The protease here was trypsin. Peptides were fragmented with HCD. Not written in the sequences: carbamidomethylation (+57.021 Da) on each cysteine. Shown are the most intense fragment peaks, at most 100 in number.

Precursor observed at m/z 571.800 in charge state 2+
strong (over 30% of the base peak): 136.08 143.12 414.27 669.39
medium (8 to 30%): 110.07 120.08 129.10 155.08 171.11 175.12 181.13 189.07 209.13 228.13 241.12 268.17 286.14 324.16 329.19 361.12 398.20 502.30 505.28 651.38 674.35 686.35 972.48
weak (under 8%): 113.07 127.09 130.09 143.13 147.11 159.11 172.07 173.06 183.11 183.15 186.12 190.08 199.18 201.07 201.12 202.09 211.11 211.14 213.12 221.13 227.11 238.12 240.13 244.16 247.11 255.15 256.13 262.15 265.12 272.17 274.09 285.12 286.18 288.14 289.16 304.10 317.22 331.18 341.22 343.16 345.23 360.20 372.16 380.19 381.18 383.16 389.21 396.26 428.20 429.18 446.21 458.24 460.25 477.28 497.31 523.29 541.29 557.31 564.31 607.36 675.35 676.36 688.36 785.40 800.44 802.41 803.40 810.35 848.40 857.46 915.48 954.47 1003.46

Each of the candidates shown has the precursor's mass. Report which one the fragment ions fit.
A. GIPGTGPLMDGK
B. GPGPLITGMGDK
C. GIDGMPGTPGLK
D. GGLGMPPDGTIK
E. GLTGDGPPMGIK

C, peptide GIDGMPGTPGLK. Totals of matched b and y ions: 4 for A, 2 for B, 10 for C, 3 for D and 4 for E.

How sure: very strong
Annotation: 147.11 y1, 317.22 y3, 414.27 y4, 669.39 y7, 800.44 y8, 857.46 y9, 972.48 y10, 171.11 b2, 286.14 b3, 343.16 b4, 129.10 y1-H2O, 130.09 y1-NH3, 497.31 y5-H2O, 651.38 y7-H2O, 954.47 y10-H2O, 143.12 a2, 238.12 int. PGT-H2O, 256.13 int. PGT, 268.17 int. PGL, 304.10 int. DGM, 523.29 int. PGTPGL